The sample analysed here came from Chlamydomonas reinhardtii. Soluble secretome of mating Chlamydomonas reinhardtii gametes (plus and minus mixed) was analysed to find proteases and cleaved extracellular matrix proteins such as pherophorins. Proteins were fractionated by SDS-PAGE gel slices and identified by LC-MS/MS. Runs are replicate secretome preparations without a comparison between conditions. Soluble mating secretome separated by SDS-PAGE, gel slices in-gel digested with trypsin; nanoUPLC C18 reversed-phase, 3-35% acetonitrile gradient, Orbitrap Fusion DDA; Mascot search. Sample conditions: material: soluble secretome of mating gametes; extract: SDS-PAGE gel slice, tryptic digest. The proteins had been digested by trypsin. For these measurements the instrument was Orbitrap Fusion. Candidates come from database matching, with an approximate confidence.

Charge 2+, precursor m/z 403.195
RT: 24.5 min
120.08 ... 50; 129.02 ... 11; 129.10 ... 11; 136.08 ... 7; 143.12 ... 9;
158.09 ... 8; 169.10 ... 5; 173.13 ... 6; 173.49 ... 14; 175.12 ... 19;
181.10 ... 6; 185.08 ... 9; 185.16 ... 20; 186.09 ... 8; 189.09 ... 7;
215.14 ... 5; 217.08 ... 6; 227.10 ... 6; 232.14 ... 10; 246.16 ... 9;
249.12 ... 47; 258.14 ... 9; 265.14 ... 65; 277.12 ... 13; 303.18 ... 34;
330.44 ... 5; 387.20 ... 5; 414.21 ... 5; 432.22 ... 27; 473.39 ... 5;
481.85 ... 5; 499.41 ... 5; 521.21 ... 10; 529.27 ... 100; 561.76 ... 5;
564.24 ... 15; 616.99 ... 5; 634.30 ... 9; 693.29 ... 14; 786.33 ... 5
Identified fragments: imm. F at 120.08, y1-NH3 at 158.09, y1 at 175.12, EP internal at 227.10, y2 at 232.14, a2 at 249.12, y5++ at 265.14, b2 at 277.12, y3 at 303.18, y4-H2O at 414.21, y4 at 432.22, y5 at 529.27
Proposed peptide: FEPEAGR - 99%
Mods: none; Theoretical neutral mass: 804.3766 Da; Intensity explained: 62%; Backbone bonds with an ion: 5 of 6; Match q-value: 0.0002; From protein: Uncharacterized protein (CHLRE_12g538100v5, A8IVD4); Species: Chlamydomonas reinhardtii; Precursor neutral mass: 804.375 Da; Stretches of unproven order: F1-E2